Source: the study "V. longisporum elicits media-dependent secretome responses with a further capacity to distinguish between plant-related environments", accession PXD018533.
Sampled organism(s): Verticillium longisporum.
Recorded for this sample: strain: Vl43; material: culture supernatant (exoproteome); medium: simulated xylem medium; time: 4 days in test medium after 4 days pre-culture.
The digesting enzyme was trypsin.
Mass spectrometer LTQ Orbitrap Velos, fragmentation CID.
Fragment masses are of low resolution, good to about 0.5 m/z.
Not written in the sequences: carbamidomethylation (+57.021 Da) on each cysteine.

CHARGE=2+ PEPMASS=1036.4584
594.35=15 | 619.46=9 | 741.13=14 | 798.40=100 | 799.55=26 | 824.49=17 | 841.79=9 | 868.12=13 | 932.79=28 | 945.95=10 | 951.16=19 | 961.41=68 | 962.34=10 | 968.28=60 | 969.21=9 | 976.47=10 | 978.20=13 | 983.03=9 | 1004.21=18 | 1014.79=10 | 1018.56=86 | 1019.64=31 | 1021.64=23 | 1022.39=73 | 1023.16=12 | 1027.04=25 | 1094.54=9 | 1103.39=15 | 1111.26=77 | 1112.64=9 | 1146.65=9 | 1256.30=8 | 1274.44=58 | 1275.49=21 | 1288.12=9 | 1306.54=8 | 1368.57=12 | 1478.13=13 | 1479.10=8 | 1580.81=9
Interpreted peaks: 594.35 [y4] | 741.13 [y5 +F] | 798.40 [y6 +G] | 961.41 [y7 +Y] | 1103.39 [y9 +AA] | 868.12 [b7] | 1111.26 [b10 +TAA] | 1274.44 [b11 +Y] | 951.16 [b8-18] | 1022.39 [b9-18] | 1256.30 [b11-18] | 799.55 [y6+i] | 962.34 [y7+i] | 1275.49 [b11+i]
Best match: (pyro)-QSLYEYTTAAYGFM(ox)NWK
Assignment confidence: 90%
Chemical formula: C97H130N20O29S
Calculated mass: 2070.9033 Da
Precursor mass error: -0.5 ppm
Share of listed intensity explained: 53%
Bonds covered: 6 of 16
Order taken from the database: Q1-T7, M14-K17